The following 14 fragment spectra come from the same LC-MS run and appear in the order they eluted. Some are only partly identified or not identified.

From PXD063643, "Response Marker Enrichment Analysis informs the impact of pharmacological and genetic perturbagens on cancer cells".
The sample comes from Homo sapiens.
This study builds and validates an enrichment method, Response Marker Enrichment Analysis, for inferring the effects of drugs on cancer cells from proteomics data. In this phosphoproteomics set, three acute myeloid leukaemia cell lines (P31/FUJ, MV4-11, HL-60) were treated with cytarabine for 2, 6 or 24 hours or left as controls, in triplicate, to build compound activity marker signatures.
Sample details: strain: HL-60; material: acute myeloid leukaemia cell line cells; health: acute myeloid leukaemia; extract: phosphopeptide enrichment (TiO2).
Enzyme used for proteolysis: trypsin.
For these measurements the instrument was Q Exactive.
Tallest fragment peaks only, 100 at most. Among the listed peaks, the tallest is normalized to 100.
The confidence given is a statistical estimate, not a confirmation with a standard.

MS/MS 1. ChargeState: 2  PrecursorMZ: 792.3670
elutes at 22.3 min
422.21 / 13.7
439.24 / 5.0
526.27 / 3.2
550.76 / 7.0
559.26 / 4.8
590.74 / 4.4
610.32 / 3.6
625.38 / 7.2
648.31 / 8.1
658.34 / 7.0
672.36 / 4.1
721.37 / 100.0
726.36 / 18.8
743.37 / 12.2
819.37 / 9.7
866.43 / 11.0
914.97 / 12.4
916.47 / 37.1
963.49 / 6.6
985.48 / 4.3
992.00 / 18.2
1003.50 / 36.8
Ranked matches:
  TS[+79.9663]PSKSPFLHSGMK (75%)
  T[+79.9663]SPSKSPFLHSGMK (15%)
Too few site-determining ions to place the modification firmly.
Fragment annotation, taking the likeliest candidate:
422.21 y4
559.26 y5
672.36 y6
916.47 y8
1003.50 y9
658.34 y12++
985.48 y9-H2O
743.37 parent-H3PO4++

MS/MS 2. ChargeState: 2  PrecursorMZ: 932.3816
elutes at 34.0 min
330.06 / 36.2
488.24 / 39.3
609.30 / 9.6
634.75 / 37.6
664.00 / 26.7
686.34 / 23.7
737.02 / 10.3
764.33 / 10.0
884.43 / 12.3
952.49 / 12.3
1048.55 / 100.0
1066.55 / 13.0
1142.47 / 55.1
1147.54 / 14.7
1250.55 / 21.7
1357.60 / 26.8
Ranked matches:
  FGSTGST[+79.9663]PPVS[+79.9663]PTPSER (30%)
  FGSTGS[+79.9663]TPPVS[+79.9663]PTPSER (10%)
  FGS[+79.9663]TGSTPPVS[+79.9663]PTPSER (5%)
Too few site-determining ions to place the modification firmly.
Fragment annotation, taking the likeliest candidate:
488.24 y4
686.34 y6
1048.55 y10-H3PO4

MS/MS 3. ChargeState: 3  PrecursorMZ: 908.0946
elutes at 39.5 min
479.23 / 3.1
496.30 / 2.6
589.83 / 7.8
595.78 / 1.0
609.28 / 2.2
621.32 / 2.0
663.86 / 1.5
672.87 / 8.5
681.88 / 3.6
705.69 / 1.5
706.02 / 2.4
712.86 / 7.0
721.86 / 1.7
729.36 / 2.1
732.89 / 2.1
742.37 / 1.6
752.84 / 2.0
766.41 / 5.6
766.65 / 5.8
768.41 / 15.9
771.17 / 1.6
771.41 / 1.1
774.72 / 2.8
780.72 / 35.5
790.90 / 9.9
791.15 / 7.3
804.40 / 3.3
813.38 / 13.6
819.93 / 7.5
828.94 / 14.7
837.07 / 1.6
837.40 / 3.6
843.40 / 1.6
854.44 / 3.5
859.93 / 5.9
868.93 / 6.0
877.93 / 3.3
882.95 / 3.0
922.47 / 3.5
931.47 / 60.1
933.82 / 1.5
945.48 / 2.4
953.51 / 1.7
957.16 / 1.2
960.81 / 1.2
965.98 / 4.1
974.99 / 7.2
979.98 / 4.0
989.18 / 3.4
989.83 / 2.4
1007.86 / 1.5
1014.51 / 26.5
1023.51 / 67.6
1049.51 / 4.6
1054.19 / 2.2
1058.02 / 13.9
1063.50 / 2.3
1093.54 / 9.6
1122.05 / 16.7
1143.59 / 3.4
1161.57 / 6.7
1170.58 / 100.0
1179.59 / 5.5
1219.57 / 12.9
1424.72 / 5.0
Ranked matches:
  AAAAPGAS[+79.9663]PSPGGDAAWSEAGPGPRPLAR (50%)
  AAAAPGASPS[+79.9663]PGGDAAWSEAGPGPRPLAR (40%)
Too few site-determining ions to place the modification firmly.
Fragment annotation, taking the likeliest candidate:
496.30 y10++
732.89 y14++
768.41 y15++
854.44 y17++
882.95 y18++
931.47 y19++
974.99 y20++
1023.51 y21++
1219.57 y25++
837.07 y26+++
922.47 y19-H2O++
965.98 y20-H2O++
1014.51 y21-H2O++
1058.02 y22-H3PO4++
1093.54 y23-H3PO4++
1122.05 y24-H3PO4++
1170.58 y25-H3PO4++
837.40 y26+++ isotope

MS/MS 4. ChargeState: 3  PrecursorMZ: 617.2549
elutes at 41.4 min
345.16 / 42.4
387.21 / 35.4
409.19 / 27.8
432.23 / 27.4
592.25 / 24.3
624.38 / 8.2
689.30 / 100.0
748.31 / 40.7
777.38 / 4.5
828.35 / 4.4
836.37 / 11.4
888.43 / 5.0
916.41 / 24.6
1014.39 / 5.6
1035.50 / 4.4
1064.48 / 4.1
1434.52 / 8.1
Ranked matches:
  RFT[+79.9663]PPS[+79.9663]PAFPC[+57.0215]GGGGGK (90%)
Theoretical neutral mass: 1848.7420 Da
Fragment annotation:
592.25 y7
689.30 y8
345.16 y8++
836.37 y9
1014.39 b8
916.41 b8-H3PO4

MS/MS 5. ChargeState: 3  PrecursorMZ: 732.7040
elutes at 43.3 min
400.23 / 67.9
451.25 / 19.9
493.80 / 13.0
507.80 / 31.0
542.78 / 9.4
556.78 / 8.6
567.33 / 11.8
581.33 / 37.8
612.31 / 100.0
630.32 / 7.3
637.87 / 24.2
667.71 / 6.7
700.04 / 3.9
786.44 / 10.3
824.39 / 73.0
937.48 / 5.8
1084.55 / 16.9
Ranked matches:
  KS[+79.9663]PRPAGPQLFLPDPDPQR (90%)
Theoretical neutral mass: 2195.0889 Da
Fragment annotation:
400.23 y3
612.31 y5
824.39 y7
937.48 y8
1084.55 y9
542.78 y9++
556.78 b10++
630.32 b11++
451.25 b9-H3PO4++
507.80 b10-H3PO4++
581.33 b11-H3PO4++
637.87 b12-H3PO4++
700.04 parent-H3PO4+++

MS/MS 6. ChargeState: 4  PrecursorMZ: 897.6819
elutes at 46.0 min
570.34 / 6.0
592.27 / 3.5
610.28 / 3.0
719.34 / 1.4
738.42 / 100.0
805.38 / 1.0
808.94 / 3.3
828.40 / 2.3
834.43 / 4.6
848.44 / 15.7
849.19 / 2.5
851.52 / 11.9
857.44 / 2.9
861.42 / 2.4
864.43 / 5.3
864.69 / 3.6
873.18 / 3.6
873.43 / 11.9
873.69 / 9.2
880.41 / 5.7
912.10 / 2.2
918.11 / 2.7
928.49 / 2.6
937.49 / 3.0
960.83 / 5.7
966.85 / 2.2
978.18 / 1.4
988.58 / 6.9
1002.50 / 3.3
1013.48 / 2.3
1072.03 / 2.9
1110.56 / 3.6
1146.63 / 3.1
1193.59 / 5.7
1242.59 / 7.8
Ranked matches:
  SS[+79.9663]PQLDPLRKS[+79.9663]PTM[+15.9949]EQAVQTASAHLPAPAAVGR (45%)
  S[+79.9663]SPQLDPLRKS[+79.9663]PTM[+15.9949]EQAVQTASAHLPAPAAVGR (20%)
  SS[+79.9663]PQLDPLRKSPT[+79.9663]M[+15.9949]EQAVQTASAHLPAPAAVGR (5%)
Too few site-determining ions to place the modification firmly.
Fragment annotation, taking the likeliest candidate:
570.34 y6
738.42 y8
851.52 y9
988.58 y10
1146.63 y12
808.94 y17++
937.49 y19++
960.83 y27+++
928.49 y19-H2O++
1002.50 y20-NH3++
610.28 b6-H3PO4
873.18 parent-H3PO4++++
873.43 parent-H3PO4++++ isotope

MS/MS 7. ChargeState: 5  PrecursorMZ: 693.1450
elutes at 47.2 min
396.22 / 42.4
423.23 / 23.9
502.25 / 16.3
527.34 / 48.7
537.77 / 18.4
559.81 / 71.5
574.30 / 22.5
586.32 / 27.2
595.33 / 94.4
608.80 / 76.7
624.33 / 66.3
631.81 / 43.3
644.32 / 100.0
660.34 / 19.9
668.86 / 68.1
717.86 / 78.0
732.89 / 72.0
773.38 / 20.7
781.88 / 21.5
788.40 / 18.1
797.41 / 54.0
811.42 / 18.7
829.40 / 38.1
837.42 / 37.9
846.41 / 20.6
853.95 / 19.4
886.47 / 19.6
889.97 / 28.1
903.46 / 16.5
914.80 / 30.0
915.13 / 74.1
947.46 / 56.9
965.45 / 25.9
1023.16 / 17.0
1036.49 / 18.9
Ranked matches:
  AGAPVPEPPKEEQQQALEQFAAAAAHST[+79.9663]PVRR (60%)
  AGAPVPEPPKEEQQQALEQFAAAAAHS[+79.9663]TPVRR (30%)
Too few site-determining ions to place the modification firmly.
Fragment annotation, taking the likeliest candidate:
527.34 y4
502.25 y8++
537.77 y9++
608.80 y11++
644.32 y12++
717.86 y13++
781.88 y14++
846.41 y15++
947.46 y25+++
396.22 b5
829.40 b16++
559.81 y11-H3PO4++
595.33 y12-H3PO4++
668.86 y13-H3PO4++
732.89 y14-H3PO4++
773.38 y14-NH3++
797.41 y15-H3PO4++
853.95 y16-H3PO4++
423.23 int. PVPE

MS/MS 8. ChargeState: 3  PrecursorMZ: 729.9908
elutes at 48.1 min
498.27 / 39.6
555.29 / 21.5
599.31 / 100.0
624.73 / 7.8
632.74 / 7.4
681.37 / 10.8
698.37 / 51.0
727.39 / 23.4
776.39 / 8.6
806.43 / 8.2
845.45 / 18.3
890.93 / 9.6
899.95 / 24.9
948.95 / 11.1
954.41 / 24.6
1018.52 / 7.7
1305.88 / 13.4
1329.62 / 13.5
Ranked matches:
  YQPLASTAS[+79.9663]DNDFVTPEPR (55%)
  YQPLAS[+79.9663]TASDNDFVTPEPR (20%)
  YQPLAST[+79.9663]ASDNDFVTPEPR (15%)
Too few site-determining ions to place the modification firmly.
Fragment annotation, taking the likeliest candidate:
498.27 y4
599.31 y5
698.37 y6
845.45 y7
1329.62 y12-H3PO4
555.29 b5-H2O

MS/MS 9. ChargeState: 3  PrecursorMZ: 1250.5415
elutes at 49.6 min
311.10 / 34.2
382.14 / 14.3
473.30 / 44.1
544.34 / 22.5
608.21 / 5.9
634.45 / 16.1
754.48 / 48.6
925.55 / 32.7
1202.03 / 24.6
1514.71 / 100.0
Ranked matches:
  YM[+15.9949]AENPTAGVVQEEEEDNLEYDS[+79.9663]DGNPIAPTKK (25%)
  YM[+15.9949]AENPT[+79.9663]AGVVQEEEEDNLEYDSDGNPIAPTKK (20%)
  YM[+15.9949]AENPTAGVVQEEEEDNLEY[+79.9663]DSDGNPIAPTKK (15%)
Too few site-determining ions to place the modification firmly.
Fragment annotation, taking the likeliest candidate:
473.30 y4
544.34 y5
754.48 y7
925.55 y9
311.10 b2
382.14 b3
608.21 b5-NH3

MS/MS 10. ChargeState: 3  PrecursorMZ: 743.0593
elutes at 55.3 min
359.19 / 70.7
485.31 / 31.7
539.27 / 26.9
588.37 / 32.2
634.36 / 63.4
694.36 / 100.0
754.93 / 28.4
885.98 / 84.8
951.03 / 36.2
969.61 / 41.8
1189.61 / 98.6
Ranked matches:
  TKEVYELLDS[+79.9663]PGKVLLQSK (55%)
Fragment annotation:
588.37 y5
969.61 y9
485.31 y9++
359.19 b3
754.93 y14-H3PO4++

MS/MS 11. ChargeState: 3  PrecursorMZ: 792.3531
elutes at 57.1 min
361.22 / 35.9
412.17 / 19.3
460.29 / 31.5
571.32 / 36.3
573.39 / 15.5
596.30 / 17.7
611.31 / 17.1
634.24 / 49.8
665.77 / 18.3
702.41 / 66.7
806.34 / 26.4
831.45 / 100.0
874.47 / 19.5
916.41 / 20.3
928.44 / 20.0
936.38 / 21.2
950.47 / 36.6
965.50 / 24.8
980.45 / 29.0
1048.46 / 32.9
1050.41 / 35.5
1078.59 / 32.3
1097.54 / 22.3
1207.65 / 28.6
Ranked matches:
  QRYDENEDLS[+79.9663]DVEEIVSVR (90%)
Theoretical neutral mass: 2374.0326 Da
Fragment annotation:
361.22 y3
460.29 y4
702.41 y6
831.45 y7
806.34 b6
1050.41 b8

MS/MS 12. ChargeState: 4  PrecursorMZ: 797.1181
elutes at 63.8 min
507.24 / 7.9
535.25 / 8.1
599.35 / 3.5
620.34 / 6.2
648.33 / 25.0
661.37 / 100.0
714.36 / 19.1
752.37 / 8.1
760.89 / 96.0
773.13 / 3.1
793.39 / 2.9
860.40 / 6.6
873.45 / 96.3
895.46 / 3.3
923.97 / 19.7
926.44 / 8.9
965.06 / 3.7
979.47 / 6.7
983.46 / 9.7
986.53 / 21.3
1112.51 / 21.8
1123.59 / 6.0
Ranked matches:
  VKLEEDPDGEEGS[+79.9663]SIPWNHLPDPEIFR (45%)
  VKLEEDPDGEEGSS[+79.9663]IPWNHLPDPEIFR (45%)
Too few site-determining ions to place the modification firmly.
Fragment annotation, taking the likeliest candidate:
661.37 y5
873.45 y7
986.53 y8
1123.59 y9
760.89 y12++
714.36 b6
926.44 b8
983.46 b9
1112.51 b10
752.37 y12-NH3++
895.46 y15-H3PO4++
923.97 y16-H3PO4++
648.33 int. PWNHL

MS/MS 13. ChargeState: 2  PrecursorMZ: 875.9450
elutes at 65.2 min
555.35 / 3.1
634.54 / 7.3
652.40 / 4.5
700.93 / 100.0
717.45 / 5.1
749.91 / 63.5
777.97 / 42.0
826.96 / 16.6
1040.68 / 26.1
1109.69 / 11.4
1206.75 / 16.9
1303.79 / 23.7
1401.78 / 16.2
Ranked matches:
  AT[+79.9663]PPPS[+79.9663]PLLSELLKK (90%)
Theoretical neutral mass: 1749.8719 Da
Fragment annotation:
717.45 y6
1040.68 y9
1401.78 y12
749.91 y13++
1109.69 y10-H3PO4
555.35 y10-H3PO4++
1206.75 y11-H3PO4
1303.79 y12-H3PO4
652.40 y12-H3PO4++
700.93 y13-H3PO4++
826.96 parent-H3PO4++

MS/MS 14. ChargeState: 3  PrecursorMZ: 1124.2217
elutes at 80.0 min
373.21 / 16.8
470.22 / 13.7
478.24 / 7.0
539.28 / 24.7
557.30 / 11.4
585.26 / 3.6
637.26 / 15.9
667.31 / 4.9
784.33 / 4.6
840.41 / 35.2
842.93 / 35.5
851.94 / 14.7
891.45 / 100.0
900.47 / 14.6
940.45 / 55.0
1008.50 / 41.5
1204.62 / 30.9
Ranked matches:
  ILDPNTGEPAPVLSSPPPADVSTFLAFPS[+79.9663]PEK (90%)
Theoretical neutral mass: 3369.6422 Da
Fragment annotation:
373.21 y3
637.26 y5
784.33 y6
940.45 y17++
840.41 b8
1008.50 b10
1204.62 b12
539.28 y5-H3PO4
842.93 y16-H3PO4++
891.45 y17-H3PO4++